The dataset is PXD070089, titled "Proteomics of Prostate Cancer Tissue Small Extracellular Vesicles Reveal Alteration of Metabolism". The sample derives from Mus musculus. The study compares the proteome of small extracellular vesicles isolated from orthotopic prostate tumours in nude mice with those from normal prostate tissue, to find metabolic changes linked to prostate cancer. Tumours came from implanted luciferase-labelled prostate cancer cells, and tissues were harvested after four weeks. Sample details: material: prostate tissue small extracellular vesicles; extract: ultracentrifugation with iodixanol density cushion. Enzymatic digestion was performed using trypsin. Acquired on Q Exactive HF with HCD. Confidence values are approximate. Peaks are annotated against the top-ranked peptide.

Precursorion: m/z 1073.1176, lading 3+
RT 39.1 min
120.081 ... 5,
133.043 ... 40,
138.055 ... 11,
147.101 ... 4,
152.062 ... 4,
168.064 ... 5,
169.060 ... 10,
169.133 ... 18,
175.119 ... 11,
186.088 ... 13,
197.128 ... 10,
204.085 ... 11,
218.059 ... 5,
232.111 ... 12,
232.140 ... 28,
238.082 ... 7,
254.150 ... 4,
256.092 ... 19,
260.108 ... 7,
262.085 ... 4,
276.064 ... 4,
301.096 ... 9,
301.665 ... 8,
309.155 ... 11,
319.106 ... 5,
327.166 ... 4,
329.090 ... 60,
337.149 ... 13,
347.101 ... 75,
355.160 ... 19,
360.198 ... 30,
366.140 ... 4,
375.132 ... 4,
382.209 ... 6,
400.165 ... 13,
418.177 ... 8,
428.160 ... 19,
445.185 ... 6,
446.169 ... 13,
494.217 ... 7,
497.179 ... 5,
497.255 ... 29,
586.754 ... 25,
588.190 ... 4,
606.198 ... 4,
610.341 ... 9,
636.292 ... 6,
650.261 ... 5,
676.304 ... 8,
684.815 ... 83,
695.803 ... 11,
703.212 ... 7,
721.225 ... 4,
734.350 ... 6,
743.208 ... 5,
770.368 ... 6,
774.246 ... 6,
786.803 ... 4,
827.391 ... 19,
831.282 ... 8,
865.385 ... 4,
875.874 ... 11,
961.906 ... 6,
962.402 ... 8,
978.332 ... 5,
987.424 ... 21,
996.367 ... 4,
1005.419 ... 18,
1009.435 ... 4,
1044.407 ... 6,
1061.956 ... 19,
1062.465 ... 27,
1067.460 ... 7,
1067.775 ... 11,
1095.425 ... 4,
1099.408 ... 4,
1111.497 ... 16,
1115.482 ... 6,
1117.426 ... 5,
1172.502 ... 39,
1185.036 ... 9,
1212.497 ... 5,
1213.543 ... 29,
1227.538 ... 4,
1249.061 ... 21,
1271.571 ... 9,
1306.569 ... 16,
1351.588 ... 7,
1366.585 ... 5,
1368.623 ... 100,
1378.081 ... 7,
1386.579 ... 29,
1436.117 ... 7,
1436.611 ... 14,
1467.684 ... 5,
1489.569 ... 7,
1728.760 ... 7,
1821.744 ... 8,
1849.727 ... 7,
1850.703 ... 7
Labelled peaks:
* 175.119 = y1 +R
* 232.140 = y2 +G
* 360.198 = y3 +Q
* 497.255 = y4 +H
* 610.341 = y5 +L
* 770.368 = y6 +C[+57.0215]
* 827.391 = y7 +G
* 987.424 = y8 +C[+57.0215]
* 494.217 = y8^2+
* 1115.482 = y9 +Q
* 1172.502 = y10 +G
* 586.754 = y10^2+
* 1271.571 = y11 +V
* 636.292 = y11^2+
* 1368.623 = y12 +P
* 684.815 = y12^2+
* 1467.684 = y13 +V
* 734.350 = y13^2+
* 1728.760 = y15 +TC[+57.0215]
* 961.906 = y17^2+ +GD[+21.9819]
* 1005.419 = y18^2+ +S
* 1061.956 = y19^2+ +L
* 1111.497 = y20^2+ +V
* 1185.036 = y21^2+ +F
* 1213.543 = y22^2+ +G
* 1249.061 = y23^2+ +A
* 1306.569 = y24^2+ +D
* 1386.579 = y25^2+ +C[+57.0215]
* 1436.117 = y26^2+ +V
* 347.101 = b3 +EGC[+57.0215]
* 446.169 = b4 +V
* 606.198 = b5 +C[+57.0215]
* 721.225 = b6 +D
* 1095.425 = b10
* 1489.569 = b14
* 1849.727 = b17 +TC[+57.0215]V
* 1351.588 = y12-NH3
* 676.304 = y12-NH3^2+
* 1378.081 = y25-NH3^2+
* 169.060 = b2-H2O
* 329.090 = b3-H2O
* 428.160 = b4-H2O
* 588.190 = b5-H2O
* 703.212 = b6-H2O
* 774.246 = b7-H2O
* 831.282 = b8-H2O
* 978.332 = b9-H2O
* 319.106 = a3
* 418.177 = a4
* 169.133 = internal VP-CO
* 186.088 = internal GQ
* 197.128 = internal VP
* 218.059 = internal GC[+57.0215]
* 232.111 = internal C[+57.0215]V-CO
* 254.150 = internal PVG
* 260.108 = internal C[+57.0215]V
* 262.085 = internal TC[+57.0215]
* 276.064 = internal C[+57.0215]D
* 375.132 = internal VC[+57.0215]D
* 382.209 = internal PVGQ
* 445.185 = internal VGQC[+57.0215]
* 120.081 = imm. F
* 133.043 = imm. C(cam)
* 962.402 = y17^2+ iso1
* 1062.465 = y19^2+ iso1
* 1436.611 = y26^2+ iso1
Top candidate: EGC[+57.0215]VC[+57.0215]DAGFVLSGDTC[+57.0215]VPVGQC[+57.0215]GC[+57.0215]LHQGR + a sodium ion in place of a proton (+21.982 Da) (site open) [high]
From protein: Mucin-2 (Fcgbpl1, E9PVG8)
Protein positions: 1948-1976
Organism: Mus musculus